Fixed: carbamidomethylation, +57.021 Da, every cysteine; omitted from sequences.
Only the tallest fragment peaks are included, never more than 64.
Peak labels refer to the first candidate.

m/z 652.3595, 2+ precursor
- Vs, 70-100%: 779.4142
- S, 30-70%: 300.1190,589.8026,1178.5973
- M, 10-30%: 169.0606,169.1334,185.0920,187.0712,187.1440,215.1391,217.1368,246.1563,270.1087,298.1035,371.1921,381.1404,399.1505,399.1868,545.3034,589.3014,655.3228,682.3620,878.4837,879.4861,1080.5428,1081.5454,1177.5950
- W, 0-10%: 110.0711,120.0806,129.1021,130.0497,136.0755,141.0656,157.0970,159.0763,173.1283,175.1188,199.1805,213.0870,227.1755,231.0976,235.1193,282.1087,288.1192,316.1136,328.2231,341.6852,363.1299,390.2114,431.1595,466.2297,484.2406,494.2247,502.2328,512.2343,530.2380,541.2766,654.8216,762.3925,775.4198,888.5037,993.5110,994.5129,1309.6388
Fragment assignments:
y7: 775.42
y8 +I: 888.50
b2 +TG: 159.08
y1-H2O: 129.10
b2-H2O: 141.07
Rank 1: TGGTVITEDLGLK
Estimated confidence: 70%
Alternatives: something else, probability 30%
Neutral mass: 1302.704 Da

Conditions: Enzyme used for proteolysis: trypsin. MS instrument: Orbitrap Exploris 480 | fragmentation: HCD.